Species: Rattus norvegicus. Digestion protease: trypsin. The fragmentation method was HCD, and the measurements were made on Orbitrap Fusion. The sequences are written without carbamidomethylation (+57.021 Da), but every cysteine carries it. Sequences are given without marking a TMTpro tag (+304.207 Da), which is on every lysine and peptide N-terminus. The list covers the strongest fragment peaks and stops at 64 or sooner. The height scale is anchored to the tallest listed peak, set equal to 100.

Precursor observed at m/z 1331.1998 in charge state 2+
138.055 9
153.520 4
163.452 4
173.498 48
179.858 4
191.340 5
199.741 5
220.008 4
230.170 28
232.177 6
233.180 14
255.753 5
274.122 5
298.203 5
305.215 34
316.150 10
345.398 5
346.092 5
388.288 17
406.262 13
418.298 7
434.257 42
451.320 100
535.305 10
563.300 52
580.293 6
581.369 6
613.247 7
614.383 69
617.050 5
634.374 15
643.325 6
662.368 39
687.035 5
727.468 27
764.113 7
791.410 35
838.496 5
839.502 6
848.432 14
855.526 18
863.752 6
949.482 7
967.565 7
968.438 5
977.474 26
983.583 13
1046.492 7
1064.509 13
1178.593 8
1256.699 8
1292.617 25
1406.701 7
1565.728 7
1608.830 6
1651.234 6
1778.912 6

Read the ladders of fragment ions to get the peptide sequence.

Since the precursor at m/z 1331.1998 has charge 2+, its neutral mass is 2660.385 Da.

The y series goes from the C-terminus, and its starting value is water plus a proton (19.018):
y1 451.320: +432.302 = K(+304.21)
y2 614.383: +163.063 = Y
y3 727.468: +113.085 = L/I
y4 855.526: +128.058 = Q
y5 983.583: +128.057 = Q
y7 1256.699: +273.116 = a gap that fits C(+57.02) + L/I, or S + W (order open)
From: last y ion; to: whole peptide (MH+); difference: 1404.69 = a gap, not read here

b fragments, read from the N-terminus, starting with one proton (1.007):
b1 434.257: +433.250 = E with the terminal +304.21
b2 563.300: +129.043 = E
b3 662.368: +99.068 = V
b4 791.410: +129.042 = E
b5 848.432: +57.022 = G
b6 977.474: +129.042 = E
b7 1064.509: +87.035 = S
b9 1292.617: +228.108 = a gap that fits D + L/I, or E + V, or M + P (order open)
b11 1565.728: +273.111 = a gap that fits C(+57.02) + L/I, or S + W (order open)

b 1292.617 plus y 1256.699 differs from the neutral mass plus two protons by 113.08 = L/I
b 1565.728 plus y 1256.699 differs from the neutral mass plus two protons by 160.03 = C(+57.02)
b 1565.728 plus y 983.583 differs from the neutral mass plus two protons by 113.09 = L/I

Result: EEVEGES<228.108>LCLQQLYK, incomplete where a mass is shown. Read L as L or I.

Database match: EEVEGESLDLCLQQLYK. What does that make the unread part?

Gap 228.108 -> LD (228.111)
Whole peptide: calculated 2660.386 Da, measured 2660.385.

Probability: 0.99
Peak assignments:
LC internal: 274.122
tag ion: 305.215
SLD internal: 316.150
a1+: 406.262
b1+: 434.257
y1+: 451.320
a2+: 535.305
b2+: 563.300
y2+: 614.383
a3+: 634.374
b3+: 662.368
y3+: 727.468
b4+: 791.410
y4-NH3+: 838.496
b5+: 848.432
y4+: 855.526
a6+: 949.482
b6+: 977.474
y5+: 983.583
b7-H2O+: 1046.492
b7+: 1064.509
y7+: 1256.699
b9+: 1292.617
b11+: 1565.728